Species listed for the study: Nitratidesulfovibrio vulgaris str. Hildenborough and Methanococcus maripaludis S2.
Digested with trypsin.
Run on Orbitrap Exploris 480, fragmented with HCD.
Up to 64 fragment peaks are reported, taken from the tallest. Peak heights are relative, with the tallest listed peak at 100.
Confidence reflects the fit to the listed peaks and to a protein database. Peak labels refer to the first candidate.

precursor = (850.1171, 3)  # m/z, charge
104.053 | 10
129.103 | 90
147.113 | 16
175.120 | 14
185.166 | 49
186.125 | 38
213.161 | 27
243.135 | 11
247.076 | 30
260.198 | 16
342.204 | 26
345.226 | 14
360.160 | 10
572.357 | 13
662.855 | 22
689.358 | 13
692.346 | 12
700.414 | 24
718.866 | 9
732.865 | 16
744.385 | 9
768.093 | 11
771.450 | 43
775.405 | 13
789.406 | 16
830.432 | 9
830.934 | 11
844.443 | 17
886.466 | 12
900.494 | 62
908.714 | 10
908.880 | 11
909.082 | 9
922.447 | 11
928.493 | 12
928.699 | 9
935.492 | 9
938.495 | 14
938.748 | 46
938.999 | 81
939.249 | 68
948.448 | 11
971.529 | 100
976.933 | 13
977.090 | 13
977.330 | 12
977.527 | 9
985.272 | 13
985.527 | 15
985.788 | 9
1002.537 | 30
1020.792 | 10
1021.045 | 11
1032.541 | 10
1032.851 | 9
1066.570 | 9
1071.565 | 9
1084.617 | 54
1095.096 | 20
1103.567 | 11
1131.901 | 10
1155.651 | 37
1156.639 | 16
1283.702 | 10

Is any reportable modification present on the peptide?
No, nothing to report.

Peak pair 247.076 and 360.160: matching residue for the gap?
That is a gap of 113.084, so it matches leucine or isoleucine (L/I) (residue mass 113.084).

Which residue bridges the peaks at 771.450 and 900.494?
Between the peaks lies a gap of 129.044, matching glutamate (E), for which the residue mass is 129.043.

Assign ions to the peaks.
971.529 y9
900.494 y8
1084.617 y10
771.450 y7
186.125 int GK
1155.651 y11
247.076 b2
1002.537 y18(2+)
700.414 y6
1095.096 y20(2+)
844.443 precursor-NH3(3+)
732.865 b13(2+)
789.406 b14(2+)
175.120 y1
345.226 y3
572.357 y5
692.346 b6
922.447 b8
768.093 y21(3+)
360.160 b3
1283.702 y12
104.053 imm(M)

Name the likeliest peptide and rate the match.
  MDIGKFTEKSQQALAEAQNIAVR 99%